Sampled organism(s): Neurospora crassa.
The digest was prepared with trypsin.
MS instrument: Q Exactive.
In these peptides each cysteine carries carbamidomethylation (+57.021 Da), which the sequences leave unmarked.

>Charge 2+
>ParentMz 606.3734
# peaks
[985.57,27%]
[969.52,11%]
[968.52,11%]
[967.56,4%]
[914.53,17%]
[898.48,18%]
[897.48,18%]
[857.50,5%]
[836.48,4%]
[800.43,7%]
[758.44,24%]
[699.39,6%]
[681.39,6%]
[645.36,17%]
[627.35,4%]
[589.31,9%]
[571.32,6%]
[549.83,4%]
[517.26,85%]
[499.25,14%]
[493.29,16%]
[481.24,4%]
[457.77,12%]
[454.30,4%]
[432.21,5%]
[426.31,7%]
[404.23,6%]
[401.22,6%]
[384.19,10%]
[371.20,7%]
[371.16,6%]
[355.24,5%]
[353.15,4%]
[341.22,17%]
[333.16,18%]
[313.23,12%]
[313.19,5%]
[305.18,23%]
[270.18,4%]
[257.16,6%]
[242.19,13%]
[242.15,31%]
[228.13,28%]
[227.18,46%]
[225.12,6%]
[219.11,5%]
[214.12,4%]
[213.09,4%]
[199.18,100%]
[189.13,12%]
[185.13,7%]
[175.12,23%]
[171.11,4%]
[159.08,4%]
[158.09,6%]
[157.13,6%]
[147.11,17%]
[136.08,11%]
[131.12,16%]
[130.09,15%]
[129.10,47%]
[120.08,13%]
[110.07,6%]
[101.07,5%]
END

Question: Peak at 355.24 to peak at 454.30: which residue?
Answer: The observed gap, 99.06, agrees with the residue mass of valine (V), 99.07.

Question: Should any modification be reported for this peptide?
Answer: No modification to report.

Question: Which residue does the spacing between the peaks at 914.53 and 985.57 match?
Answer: A gap of 71.04 fits alanine (A), residue mass 71.04.

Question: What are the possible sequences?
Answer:
1. LLAGVLKPDGTK 0.99

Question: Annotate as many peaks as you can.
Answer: 129.10 (y1-H2O) | 130.09 (y1-NH3) | 147.11 (y1) | 157.13 (internal LA-CO) | 159.08 (internal GT) | 185.13 (internal LA) | 199.18 (a2) | 213.09 (internal PD) | 227.18 (b2) | 228.13 (internal AGV) | 242.15 (internal LAG) | 242.19 (internal LK) | 270.18 (internal GVL) | 305.18 (y3) | 341.22 (internal LAGV) | 355.24 (b4) | 371.16 (internal PDGT) | 426.31 (a5) | 454.30 (b5) | 457.77 (y9 2+) | 493.29 (y10 2+) | 499.25 (y5-H2O) | 517.26 (y5) | 549.83 (y11 2+) | 627.35 (y6-H2O) | 645.36 (y6) | 758.44 (y7) | 914.53 (y9) | 967.56 (y10-H2O) | 985.57 (y10)

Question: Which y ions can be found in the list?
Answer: y1, y3, y5, y6, y7, y9, y10 and y11.

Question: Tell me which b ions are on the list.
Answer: b2, b4 and b5.

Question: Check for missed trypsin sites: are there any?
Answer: Count: 0.